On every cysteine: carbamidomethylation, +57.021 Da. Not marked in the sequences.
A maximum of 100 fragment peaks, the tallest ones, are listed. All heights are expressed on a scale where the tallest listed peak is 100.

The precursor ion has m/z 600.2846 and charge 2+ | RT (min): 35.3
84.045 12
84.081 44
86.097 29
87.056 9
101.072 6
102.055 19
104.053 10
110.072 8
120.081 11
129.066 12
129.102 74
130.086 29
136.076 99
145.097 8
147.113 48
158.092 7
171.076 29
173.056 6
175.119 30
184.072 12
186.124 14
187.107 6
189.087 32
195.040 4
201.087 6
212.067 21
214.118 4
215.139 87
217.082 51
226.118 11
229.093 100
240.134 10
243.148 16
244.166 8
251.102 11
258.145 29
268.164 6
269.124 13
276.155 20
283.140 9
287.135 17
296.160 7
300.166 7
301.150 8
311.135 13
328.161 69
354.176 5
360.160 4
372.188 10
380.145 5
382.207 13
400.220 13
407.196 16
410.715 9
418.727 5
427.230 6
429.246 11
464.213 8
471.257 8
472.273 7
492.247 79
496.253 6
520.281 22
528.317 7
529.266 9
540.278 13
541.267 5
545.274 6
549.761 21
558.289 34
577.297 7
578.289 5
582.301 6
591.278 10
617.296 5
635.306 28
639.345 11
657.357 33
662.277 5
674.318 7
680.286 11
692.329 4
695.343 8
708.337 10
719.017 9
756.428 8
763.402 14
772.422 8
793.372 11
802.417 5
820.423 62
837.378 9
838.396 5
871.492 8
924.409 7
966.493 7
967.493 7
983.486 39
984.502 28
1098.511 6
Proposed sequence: TDYGKDLMEK
Confidence in the match: firm
Formula: C51H82N12O19S
Monoisotopic mass: 1198.5540 Da
Error: +0.5 ppm
Backbone bonds with an ion: 9 of 9
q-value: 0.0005
Species: Homo sapiens
Specificity: one end was not made by the enzyme
Assigned peaks:
84.05  Imm-E-H2O
84.08  Imm-K-NH3
86.10  Imm-L/I
102.06  Imm-E
104.05  Imm-M
129.10  y1-H2O
130.09  y1-NH3
136.08  Imm-Y
147.11  y1
186.12  internal GK
189.09  a2
217.08  b2
258.15  y2-H2O
276.16  y2
301.15  internal GKD
360.16  internal DLM
380.15  b3
382.21  y6(2+)
407.20  y3
410.72  y7(2+)
464.21  internal DYGK
492.25  y8(2+)
520.28  y4
549.76  y9(2+)
591.28  precursor-H2O(2+)
617.30  y5-H2O
635.31  y5
662.28  b6-H2O
680.29  b6
763.40  y6
793.37  b7
802.42  y7-H2O
820.42  y7
924.41  b8
983.49  y8
1098.51  y9

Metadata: The sample was sourced from Homo sapiens. The sample: material: healthy skin; clinical group: healthy volunteer. Peptides were produced with trypsin as the protease. The spectra come from Q Exactive, and fragmentation was by HCD.